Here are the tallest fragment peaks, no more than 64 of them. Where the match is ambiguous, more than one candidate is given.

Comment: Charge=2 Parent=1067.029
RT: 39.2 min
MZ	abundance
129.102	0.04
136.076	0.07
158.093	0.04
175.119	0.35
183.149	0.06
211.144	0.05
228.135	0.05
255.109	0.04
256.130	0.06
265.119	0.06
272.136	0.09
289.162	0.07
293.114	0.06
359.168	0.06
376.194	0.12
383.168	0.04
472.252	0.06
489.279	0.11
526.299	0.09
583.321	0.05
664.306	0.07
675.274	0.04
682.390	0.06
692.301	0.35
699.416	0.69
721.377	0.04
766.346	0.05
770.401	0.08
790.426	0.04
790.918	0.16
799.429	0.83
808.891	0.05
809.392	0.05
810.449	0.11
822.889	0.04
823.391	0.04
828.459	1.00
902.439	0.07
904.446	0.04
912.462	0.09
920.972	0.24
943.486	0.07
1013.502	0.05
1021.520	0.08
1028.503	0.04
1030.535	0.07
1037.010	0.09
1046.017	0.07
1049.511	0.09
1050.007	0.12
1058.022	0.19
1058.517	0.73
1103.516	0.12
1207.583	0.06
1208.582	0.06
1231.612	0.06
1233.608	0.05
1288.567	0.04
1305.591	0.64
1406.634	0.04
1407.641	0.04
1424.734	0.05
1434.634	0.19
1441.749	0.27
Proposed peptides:
1. YEQDRPLKC[Carbamidomethyl]DEPILSNR (0.99)
Modified residues: carbamidomethylation on C9
Molecular formula: C90H145N27O31S
Theoretical neutral mass: 2132.0321 Da
Intensity explained: 85%
From protein: Phosphatidylethanolamine-binding protein 1 (PEBP1, P30086)
Species: Homo sapiens
Neutral mass: 2132.043 Da
Stretches of unproven order: Y1-E2, Q3-D4, P6-L7
Peak identities: imm. Y = 136.08 | y(1)-NH3 = 158.09 | y(1) = 175.12 | internal PL-CO = 183.15 | internal PL = 211.14 | a(2) = 265.12 | y(2)-NH3 = 272.14 | y(2) = 289.16 | b(2) = 293.11 | y(3)-NH3 = 359.17 | y(3) = 376.19 | y(4) = 489.28 | a(5) = 664.31 | b(5)-NH3 = 675.27 | y(6)-NH3 = 682.39 | b(5) = 692.30 | y(6) = 699.42 | y(12)++ = 721.38 | b(12)++ = 766.35 | y(13)-H2O++ = 790.43 | y(13)-NH3++ = 790.92 | y(13)++ = 799.43 | y(7)-H2O = 810.45 | b(13)++ = 822.89 | b(13)++ 13C = 823.39 | y(7) = 828.46 | b(7) = 902.44 | y(15)-NH3++ = 912.46 | y(15)++ = 920.97 | y(8) = 943.49 | b(8)-NH3 = 1013.50 | b(8) = 1030.54 | precursor-H2O++ = 1058.02 | precursor-NH3++ = 1058.52 | y(9) = 1103.52 | y(10) = 1231.61 | b(10)-NH3 = 1288.57 | b(10) = 1305.59 | a(11) = 1406.63 | a(11) 13C = 1407.64 | y(12)-NH3 = 1424.73 | b(11) = 1434.63 | y(12) = 1441.75

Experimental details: The specimen is from Homo sapiens. Recorded for this sample: clinical group: histologically normal; time: fetal; material: liver; extract: basic reversed-phase peptide fractionation; method: basic reversed-phase fractionation, LTQ Orbitrap Elite; fraction: 35. Fragmented using HCD.